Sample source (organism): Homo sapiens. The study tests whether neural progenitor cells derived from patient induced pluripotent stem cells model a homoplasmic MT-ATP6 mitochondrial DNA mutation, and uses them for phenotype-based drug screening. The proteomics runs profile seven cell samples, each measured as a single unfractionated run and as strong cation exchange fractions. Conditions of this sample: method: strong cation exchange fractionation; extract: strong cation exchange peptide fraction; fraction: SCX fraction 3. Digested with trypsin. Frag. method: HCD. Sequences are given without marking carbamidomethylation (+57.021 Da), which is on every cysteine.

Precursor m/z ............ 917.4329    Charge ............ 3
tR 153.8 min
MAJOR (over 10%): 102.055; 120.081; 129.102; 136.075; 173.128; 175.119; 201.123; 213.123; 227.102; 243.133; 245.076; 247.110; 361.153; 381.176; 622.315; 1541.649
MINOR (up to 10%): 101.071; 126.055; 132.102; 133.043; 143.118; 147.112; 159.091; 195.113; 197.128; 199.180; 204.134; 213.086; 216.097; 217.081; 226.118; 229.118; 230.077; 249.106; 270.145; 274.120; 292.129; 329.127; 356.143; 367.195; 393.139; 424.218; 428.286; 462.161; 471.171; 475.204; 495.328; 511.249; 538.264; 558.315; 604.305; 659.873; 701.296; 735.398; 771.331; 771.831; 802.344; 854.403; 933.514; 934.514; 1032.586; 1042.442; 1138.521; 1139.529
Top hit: TVCLPPADLQLPDWTECELSGYGK via the M+1 peak
Match probability: 90%
Mods: only the fixed ones
Matched intensity: 35%
Bonds covered: 11 of 23
Order not fixed by the main ion series: T1-V2, P5-D8, L9-L11, P12-T15, E16-L19
Assignments:
m/z 101.071: imm(Q)
m/z 102.055: imm(E)
m/z 129.102: y1-18
m/z 133.043: imm(C(cam))
m/z 136.075: imm(Y)
m/z 147.112: y1
m/z 159.091: imm(W)
m/z 173.128: a2
m/z 201.123: b2
m/z 204.134: y2
m/z 361.153: b3
m/z 367.195: y3
m/z 381.176: internal PPAD
m/z 424.218: y4
m/z 511.249: y5
m/z 622.315: internal PPADLQ
m/z 771.331: y13^2
m/z 771.831: y13^2 isotope
m/z 854.403: b8
m/z 1042.442: y9
m/z 1138.521: y20^2
m/z 1541.649: y13